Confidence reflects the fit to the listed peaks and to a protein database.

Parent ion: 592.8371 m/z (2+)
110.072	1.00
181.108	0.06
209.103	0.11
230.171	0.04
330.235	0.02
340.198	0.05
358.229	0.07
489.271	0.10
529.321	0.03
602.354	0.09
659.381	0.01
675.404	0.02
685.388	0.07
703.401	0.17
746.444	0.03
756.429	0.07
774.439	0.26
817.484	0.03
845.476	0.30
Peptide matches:
- (+229.16)-QMLTAAHAL	very high, 99%
Modifications: a TMT 6/10/11-plex tag on the N-terminus
Formula: C49[13C]4H90N13[15N]O14S
Share of listed intensity explained: 99%
Cleavages seen: 6 of 8
Order taken from the database: H7-L9
Ion assignments: imm H (110.072) | b(6) (845.476) | b(5) (774.439) | b(4) (703.401) | internal-AH (209.103) | b(2) (489.271) | b(3) (602.354) | b(1) (358.229) | b(4)-H2O (685.388) | b(5)-H2O (756.429) | internal-AH-CO (181.108) | y(3) (340.198) | cleaved tag (230.171) | a(5) (746.444) | a(6) (817.484) | a(4) (675.404) | a(1) (330.235)

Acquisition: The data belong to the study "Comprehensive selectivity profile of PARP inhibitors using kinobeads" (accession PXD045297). The sample was prepared from Homo sapiens. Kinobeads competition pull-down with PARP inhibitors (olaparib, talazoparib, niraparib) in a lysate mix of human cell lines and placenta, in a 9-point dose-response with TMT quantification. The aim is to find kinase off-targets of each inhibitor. The sample: material: lysate mix of HEK293, K-562, HepG2 cells and placenta; method: kinobeads pull-down, TMT labelled. The digestion used trypsin.